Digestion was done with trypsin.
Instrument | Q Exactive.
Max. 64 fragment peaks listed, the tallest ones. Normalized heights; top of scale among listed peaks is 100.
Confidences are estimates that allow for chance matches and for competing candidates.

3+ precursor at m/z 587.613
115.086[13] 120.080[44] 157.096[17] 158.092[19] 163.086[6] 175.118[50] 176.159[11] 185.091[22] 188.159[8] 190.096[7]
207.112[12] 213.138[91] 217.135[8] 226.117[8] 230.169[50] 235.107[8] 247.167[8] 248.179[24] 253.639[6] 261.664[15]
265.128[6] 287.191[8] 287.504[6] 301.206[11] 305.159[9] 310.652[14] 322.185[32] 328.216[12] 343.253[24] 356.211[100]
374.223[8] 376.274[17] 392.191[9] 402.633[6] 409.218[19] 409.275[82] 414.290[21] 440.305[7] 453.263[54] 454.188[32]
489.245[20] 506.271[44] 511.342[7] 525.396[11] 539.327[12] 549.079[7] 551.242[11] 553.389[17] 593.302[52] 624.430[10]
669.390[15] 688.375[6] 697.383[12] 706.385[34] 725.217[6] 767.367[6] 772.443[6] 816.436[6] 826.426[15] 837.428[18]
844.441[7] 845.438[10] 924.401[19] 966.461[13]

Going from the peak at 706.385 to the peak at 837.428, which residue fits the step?
The gap comes to 131.043. The residue that fits is methionine (M), residue mass 131.040.

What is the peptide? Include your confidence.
{"[TMT6plex]-GS[Phospho]PPFEMLSPSFR": "99%"}

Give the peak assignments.
175.118 -> y1, 322.185 -> y2, 409.218 -> y3, 506.271 -> y4, 253.639 -> y4++, 593.302 -> y5, 706.385 -> y6, 837.428 -> y7, 966.461 -> y8, 287.191 -> b1, 454.188 -> b2, 551.242 -> b3, 924.401 -> b6, 158.092 -> y1-NH3, 305.159 -> y2-NH3, 392.191 -> y3-NH3, 489.245 -> y4-NH3, 688.375 -> y6-H2O, 356.211 -> b2-H3PO4, 453.263 -> b3-H3PO4, 697.383 -> b5-H3PO4, 826.426 -> b6-H3PO4, 157.096 -> internal SP-CO, 185.091 -> internal SP, 207.112 -> internal SF-CO, 235.107 -> internal SF, 120.080 -> Imm-F, 230.169 -> tag ion